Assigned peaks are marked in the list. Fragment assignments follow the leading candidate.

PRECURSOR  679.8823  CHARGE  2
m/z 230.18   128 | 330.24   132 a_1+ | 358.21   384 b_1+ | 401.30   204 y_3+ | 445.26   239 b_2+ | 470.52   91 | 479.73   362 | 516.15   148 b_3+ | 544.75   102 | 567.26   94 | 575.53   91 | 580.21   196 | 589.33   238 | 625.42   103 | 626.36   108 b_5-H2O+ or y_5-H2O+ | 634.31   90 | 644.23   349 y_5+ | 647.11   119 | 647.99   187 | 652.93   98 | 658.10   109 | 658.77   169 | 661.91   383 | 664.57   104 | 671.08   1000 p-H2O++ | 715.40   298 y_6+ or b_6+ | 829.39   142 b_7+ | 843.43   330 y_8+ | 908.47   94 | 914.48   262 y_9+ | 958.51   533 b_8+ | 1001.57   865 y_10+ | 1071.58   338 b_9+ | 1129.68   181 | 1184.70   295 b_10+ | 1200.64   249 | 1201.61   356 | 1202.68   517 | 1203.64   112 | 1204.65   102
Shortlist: {"(tmt)-QSAGAANELLR": "99%"}
Formula: C54[13C]4H100N17[15N]O19; Calculated monoisotopic mass: 1357.7517 Da; Mass error: -1.2 ppm; Bond coverage: 8 of 10; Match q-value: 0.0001; Residues the ladder does not order: G4-A6

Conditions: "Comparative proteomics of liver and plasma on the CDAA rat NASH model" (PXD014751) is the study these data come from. Organism: Rattus norvegicus. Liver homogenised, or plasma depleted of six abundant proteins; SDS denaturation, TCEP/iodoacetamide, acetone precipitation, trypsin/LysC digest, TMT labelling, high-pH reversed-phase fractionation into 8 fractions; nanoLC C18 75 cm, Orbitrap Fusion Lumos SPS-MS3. The sample: strain: Han Wistar (RjHan:WI); time: 12 weeks on diet; diet: CDAA and CSAA animals mixed in one TMT plex. The proteins were cleaved with trypsin. Measured on Orbitrap Fusion Lumos (CID). The fragment scans are low resolution (about ±0.5 m/z).